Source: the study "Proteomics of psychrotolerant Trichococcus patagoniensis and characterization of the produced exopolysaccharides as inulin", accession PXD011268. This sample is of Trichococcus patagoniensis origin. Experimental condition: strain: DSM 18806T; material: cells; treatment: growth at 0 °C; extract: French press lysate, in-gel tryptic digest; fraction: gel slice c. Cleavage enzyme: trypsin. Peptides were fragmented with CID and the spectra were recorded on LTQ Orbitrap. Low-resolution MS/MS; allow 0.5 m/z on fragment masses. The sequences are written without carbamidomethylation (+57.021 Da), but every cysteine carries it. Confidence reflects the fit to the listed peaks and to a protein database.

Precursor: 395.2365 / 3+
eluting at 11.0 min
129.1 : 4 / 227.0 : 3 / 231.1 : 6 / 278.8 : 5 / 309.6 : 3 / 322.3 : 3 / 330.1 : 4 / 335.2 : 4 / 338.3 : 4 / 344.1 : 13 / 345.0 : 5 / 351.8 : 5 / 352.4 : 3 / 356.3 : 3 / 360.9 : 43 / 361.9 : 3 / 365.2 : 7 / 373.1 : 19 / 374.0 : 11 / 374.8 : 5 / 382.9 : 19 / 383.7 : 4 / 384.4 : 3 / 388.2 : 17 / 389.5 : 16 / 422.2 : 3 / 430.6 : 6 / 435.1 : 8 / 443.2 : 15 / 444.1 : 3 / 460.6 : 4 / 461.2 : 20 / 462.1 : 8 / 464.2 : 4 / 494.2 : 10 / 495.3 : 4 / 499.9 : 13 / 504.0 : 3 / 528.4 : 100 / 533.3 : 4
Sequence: KGLTVERPQR
Probability: 90%
Theoretical neutral mass: 1182.6833 Da
Error: +3.7 ppm
Bond coverage: 3 of 9
Residues whose order the peaks leave open: T4-R10
Fragment assignments: 443.2 y7++; 499.9 y8++; 528.4 y9++